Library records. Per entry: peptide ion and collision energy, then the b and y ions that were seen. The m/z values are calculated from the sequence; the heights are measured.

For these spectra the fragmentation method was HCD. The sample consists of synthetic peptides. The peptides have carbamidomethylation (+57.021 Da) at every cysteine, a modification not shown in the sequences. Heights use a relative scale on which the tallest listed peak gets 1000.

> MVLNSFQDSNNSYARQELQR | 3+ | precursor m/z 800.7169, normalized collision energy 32
> 175.119 110 <y1>
> 231.116 700 <b2>
> 344.200 90 <b3>
> 416.262 70 <y3>
> 450.754 30 <y7++>
> 458.243 30 <b4>
> 532.286 20 <y8++>
> 632.823 50 <y10++>
> 673.363 30 <y5>
> 689.845 80 <y11++>
> 733.361 730 <y12++>
> 790.874 490 <y13++>
> 854.904 590 <y14++>
> 928.423 600 <b16++>
> 971.954 900 <y16++>
> 1028.975 1000 <y17++>
> 1085.517 860 <y18++>
> 1135.051 80 <y19++>
> 1136.504 20 <b10>

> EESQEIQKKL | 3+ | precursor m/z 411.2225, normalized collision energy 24
> 132.102 10 <y1>
> 258.679 10 <y4++>
> 259.092 10 <b2>
> 260.197 20 <y2>
> 315.221 50 <y5++>
> 379.742 190 <y6++>
> 388.292 20 <y3>
> 443.771 130 <y7++>
> 487.287 1000 <y8++>
> 516.350 40 <y4>
> 550.783 30 <b9++>
> 551.809 60 <y9++>
> 629.434 20 <y5>
> 758.477 30 <y6>

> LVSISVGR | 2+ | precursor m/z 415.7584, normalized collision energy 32
> 175.119 90 <y1>
> 213.160 140 <b2>
> 232.140 20 <y2>
> 300.192 30 <b3>
> 331.209 30 <y3>
> 418.241 200 <y4>
> 531.325 80 <y5>
> 618.357 1000 <y6>
> 717.425 110 <y7>

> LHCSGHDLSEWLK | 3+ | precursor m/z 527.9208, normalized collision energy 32
> 147.113 580 <y1>
> 251.150 230 <b2>
> 260.197 1000 <y2>
> 346.650 40 <b6++>
> 404.164 170 <b7++>
> 411.181 20 <b3>
> 446.276 50 <y3>
> 460.706 20 <b8++>
> 504.222 20 <b9++>
> 514.264 30 <y8++>
> 542.775 10 <y9++>
> 555.234 20 <b5>
> 568.743 60 <b10++>
> 575.319 20 <y4>
> 586.291 40 <y10++>
> 666.306 200 <y11++>
> 734.836 50 <y12++>
> 775.435 50 <y6>
> 807.320 20 <b7>
> 890.462 80 <y7>
> 920.404 10 <b8>
> 1136.479 20 <b10>

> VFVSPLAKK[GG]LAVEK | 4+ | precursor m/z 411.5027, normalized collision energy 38
> 147.113 1000 <y1>
> 247.144 970 <b2>
> 276.155 730 <y2>
> 346.213 160 <b3>
> 375.224 450 <y3>
> 433.245 280 <b4>
> 446.261 560 <y4>
> 500.811 310 <y8++>
> 557.353 250 <y9++>
> 559.345 480 <y5>
> 605.880 330 <y10++>
> 649.396 120 <y11++>
> 801.483 400 <y6>
> 929.578 260 <y7>
> 1000.615 560 <y8>

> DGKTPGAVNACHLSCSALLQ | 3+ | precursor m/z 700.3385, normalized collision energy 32
> 147.076 1000 <y1>
> 260.160 460 <y2>
> 301.151 130 <b3>
> 373.245 20 <y3>
> 402.198 320 <b4>
> 604.777 30 <b12++>
> 627.310 60 <b7>
> 661.320 40 <b13++>
> 691.344 50 <y6>
> 704.836 70 <b14++>
> 726.378 40 <b8>
> 784.851 60 <b15++>
> 828.367 150 <b16++>
> 840.421 20 <b9>
> 849.409 20 <y16++>
> 863.885 350 <b17++>
> 920.427 230 <b18++>
> 976.969 40 <b19++>
> 1321.632 20 <b13>

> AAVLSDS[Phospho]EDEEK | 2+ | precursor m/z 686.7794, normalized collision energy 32
> 143.081 320 <b2>
> 147.113 150 <y1>
> 242.150 1000 <b3>
> 276.155 110 <y2>
> 405.198 130 <y3>
> 520.225 170 <y4>
> 566.208 140 <y9++>
> 649.268 110 <y5>
> 816.266 110 <y6>
> 931.293 130 <y7>
> 1018.325 840 <y8>
> 1131.409 470 <y9>
> 1230.477 50 <y10>

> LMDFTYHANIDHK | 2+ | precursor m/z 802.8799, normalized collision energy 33
> 147.113 280 <y1>
> 245.132 320 <b2>
> 284.172 1000 <y2>
> 360.159 760 <b3>
> 399.199 150 <y3>
> 417.714 100 <y7++>
> 499.246 70 <y8++>
> 507.227 40 <b4>
> 512.283 70 <y4>
> 549.770 70 <y9++>
> 623.304 160 <y10++>
> 626.326 290 <y5>
> 680.818 160 <y11++>
> 697.363 510 <y6>
> 729.827 40 <b12++>
> 746.338 130 <y12++>
> 771.338 40 <b6>
> 834.422 600 <y7>
> 908.397 160 <b7>
> 979.434 220 <b8>
> 997.485 390 <y8>
> 1093.477 110 <b9>
> 1098.533 290 <y9>
> 1206.561 80 <b10>
> 1245.601 80 <y10>
> 1321.588 280 <b11>
> 1360.628 250 <y11>
> 1491.669 50 <y12>

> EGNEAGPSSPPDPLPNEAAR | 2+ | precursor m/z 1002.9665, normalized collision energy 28
> 175.119 60 <y1>
> 246.156 40 <y2>
> 301.114 30 <b3>
> 317.193 50 <y3>
> 430.157 50 <b4>
> 446.236 20 <y4>
> 501.194 80 <b5>
> 558.215 70 <b6>
> 560.279 20 <y5>
> 588.804 300 <y11++>
> 632.320 20 <y12++>
> 657.331 440 <y6>
> 724.362 140 <y14++>
> 742.300 40 <b8>
> 752.873 210 <y15++>
> 770.416 20 <y7>
> 788.392 60 <y16++>
> 829.332 210 <b9>
> 852.913 20 <y17++>
> 867.468 560 <y8>
> 909.935 20 <y18++>
> 926.385 10 <b10>
> 982.495 40 <y9>
> 1079.548 120 <y10>
> 1138.465 60 <b12>
> 1176.601 1000 <y11>
> 1263.633 130 <y12>
> 1348.602 60 <b14>
> 1350.665 20 <y13>
> 1447.718 120 <y14>
> 1504.739 110 <y15>
> 1575.776 20 <y16>